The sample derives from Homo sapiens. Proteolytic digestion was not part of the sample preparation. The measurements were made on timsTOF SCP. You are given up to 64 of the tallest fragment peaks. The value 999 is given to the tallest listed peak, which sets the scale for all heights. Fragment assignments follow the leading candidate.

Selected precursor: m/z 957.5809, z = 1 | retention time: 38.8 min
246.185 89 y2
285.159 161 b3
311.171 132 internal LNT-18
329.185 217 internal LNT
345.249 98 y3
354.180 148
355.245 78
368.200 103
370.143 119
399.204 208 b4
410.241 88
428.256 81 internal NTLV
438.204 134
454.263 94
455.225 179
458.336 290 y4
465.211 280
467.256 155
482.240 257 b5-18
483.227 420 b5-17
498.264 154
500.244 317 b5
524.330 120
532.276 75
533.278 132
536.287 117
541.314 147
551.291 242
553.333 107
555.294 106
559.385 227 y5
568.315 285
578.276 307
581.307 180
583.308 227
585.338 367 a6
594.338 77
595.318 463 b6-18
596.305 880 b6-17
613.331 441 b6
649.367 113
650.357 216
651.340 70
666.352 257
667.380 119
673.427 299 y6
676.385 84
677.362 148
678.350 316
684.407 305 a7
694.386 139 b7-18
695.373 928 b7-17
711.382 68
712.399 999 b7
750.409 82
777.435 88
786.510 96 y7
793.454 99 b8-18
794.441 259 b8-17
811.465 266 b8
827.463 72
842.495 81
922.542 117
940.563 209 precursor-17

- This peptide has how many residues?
  It has 9 residues.

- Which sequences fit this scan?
  GNLNTLVVK (confidence 99%)

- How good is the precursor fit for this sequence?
  The calculated m/z is 957.5728, so the error is +8.5 ppm.